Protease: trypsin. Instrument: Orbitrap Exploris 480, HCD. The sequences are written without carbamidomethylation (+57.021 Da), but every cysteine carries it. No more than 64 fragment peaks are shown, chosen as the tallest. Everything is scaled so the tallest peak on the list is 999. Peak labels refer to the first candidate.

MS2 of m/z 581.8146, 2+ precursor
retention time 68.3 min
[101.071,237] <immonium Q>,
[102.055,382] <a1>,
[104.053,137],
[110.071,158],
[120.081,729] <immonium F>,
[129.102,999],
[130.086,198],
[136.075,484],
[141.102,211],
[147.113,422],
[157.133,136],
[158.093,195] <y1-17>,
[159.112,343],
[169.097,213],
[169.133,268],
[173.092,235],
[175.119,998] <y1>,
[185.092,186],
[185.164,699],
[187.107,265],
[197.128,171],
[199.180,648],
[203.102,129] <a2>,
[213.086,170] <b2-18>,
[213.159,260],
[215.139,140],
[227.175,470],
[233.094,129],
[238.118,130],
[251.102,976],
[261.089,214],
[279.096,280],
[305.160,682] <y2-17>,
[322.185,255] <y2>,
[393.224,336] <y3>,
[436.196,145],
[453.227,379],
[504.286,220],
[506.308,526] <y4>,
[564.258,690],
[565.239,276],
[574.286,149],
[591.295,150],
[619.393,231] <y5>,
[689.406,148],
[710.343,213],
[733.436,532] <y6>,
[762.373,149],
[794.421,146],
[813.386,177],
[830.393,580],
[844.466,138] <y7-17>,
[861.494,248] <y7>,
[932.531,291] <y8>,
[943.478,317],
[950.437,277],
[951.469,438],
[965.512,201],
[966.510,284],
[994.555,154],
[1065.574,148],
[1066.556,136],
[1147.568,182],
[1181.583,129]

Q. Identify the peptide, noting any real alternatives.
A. ETAQNILAFR - 99%

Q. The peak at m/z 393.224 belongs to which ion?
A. m/z 393.224 represents y3, namely the last 3 residues (AFR), charge 1+.

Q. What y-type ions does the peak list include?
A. y1, y2, y3, y4, y5, y6, y7 and y8.